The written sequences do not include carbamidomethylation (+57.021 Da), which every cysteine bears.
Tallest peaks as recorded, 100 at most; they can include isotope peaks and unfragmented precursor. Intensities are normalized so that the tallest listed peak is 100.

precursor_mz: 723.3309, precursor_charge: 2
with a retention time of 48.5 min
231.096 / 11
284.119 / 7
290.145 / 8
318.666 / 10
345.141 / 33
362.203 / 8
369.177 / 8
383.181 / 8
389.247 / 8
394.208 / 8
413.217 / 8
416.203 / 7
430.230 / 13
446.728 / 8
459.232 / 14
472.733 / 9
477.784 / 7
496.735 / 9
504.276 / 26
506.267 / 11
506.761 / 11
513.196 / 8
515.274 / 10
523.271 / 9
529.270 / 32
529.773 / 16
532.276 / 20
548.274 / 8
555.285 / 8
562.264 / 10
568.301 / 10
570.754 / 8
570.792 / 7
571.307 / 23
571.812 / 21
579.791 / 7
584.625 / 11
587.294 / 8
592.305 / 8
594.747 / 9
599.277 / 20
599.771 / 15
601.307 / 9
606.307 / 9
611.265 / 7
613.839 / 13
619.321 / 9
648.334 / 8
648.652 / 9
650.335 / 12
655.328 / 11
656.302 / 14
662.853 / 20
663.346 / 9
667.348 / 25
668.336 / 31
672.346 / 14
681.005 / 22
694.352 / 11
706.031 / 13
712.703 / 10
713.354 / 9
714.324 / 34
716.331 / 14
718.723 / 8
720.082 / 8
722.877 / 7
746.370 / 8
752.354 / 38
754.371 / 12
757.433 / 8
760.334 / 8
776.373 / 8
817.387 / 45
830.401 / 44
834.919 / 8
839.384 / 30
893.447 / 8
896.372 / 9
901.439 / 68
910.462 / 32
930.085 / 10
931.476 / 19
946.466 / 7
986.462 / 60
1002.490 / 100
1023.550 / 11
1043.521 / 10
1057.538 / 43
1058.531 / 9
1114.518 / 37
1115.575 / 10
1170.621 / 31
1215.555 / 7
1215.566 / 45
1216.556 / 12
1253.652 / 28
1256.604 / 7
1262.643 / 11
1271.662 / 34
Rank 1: TETQFSGYLEDR (confident, 99%)
Mods: none; Calculated mass: 1444.6470 Da; Error: +0.1 ppm; Explained intensity: 20%; Protein: TonB-dependent Receptor Plug Domain (SAMN05444388_10947, A0A1M5RXU6); Protein positions: 502-513
Peak identities:
| m/z | ion |
|---|---|
| 290.145 | y2 |
| 532.276 | y4 |
| 752.354 | y6 |
| 839.384 | y7 |
| 986.462 | y8 |
| 1114.518 | y9 |
| 1215.566 | y10 |
| 231.096 | b2 |
| 599.277 | y10-H2O(2+) |
| 599.771 | y10-NH3(2+) |
| 896.372 | b8-H2O |
| 714.324 | precursor-H2O(2+) |

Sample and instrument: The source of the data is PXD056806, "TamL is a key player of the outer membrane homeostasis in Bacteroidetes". Species sampled: Flavobacterium johnsoniae. Sample details: medium: CYE medium. Cleavage enzyme: trypsin. The measurements were made on timsTOF Pro.